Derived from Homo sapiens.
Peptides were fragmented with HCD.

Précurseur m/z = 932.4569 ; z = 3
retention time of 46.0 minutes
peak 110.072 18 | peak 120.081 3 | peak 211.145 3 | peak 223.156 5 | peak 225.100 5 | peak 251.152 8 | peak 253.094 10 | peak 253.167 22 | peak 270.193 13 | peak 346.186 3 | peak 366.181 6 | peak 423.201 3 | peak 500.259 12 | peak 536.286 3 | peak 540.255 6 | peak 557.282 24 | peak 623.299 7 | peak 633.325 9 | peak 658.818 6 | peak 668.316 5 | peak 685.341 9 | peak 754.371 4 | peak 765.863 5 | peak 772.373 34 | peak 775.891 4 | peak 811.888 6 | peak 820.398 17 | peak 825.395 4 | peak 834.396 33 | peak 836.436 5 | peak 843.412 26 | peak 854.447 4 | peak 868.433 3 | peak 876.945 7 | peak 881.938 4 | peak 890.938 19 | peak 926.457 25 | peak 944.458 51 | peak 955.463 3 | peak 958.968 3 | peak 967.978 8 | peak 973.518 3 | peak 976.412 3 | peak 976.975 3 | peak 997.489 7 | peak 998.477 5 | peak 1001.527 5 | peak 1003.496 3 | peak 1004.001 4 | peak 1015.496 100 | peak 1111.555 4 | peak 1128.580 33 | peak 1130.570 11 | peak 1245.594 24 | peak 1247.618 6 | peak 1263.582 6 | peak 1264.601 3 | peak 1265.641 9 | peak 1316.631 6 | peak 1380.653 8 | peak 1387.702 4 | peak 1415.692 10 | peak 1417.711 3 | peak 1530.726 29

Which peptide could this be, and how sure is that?
LRPAGGGGSTFEDAVDHLATASQGPGGGGR (0.99)

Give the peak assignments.
110.07: immonium H | 120.08: immonium F | 223.16: int. HL-CO | 225.10: int. DH-CO | 251.15: int. HL | 253.09: int. DH | 253.17: b2-NH3 | 270.19: b2 | 346.19: y4 | 366.18: int. DHL | 423.20: int. AVDH | 500.26: y6 | 540.26: y7-NH3 | 557.28: y7 | 623.30: b13 2+ | 633.33: y14 2+ | 658.82: b14 2+ | 668.32: y8-NH3 | 685.34: y8 | 765.86: b16 2+ | 772.37: y9 | 775.89: y17 2+ | 825.40: y10-H2O | 834.40: b17 2+ | 836.44: b10-H2O | 843.41: y10 | 854.45: b10 | 881.94: b18-H2O 2+ | 890.94: b18 2+ | 926.46: b19 2+ | 944.46: y11 | 967.98: b20-H2O 2+ | 976.98: b20 2+ | 997.49: y12-H2O | 998.48: y12-NH3 | 1001.53: b11 | 1003.50: b21-H2O 2+ | 1004.00: b21-H2O 2+ 13C | 1015.50: y12 | 1111.56: y13-NH3 | 1128.58: y13 | 1130.57: b12 | 1245.59: b13 | 1263.58: y28 2+ | 1265.64: y14 | 1316.63: b14 | 1387.70: a15 | 1415.69: b15 | 1530.73: b16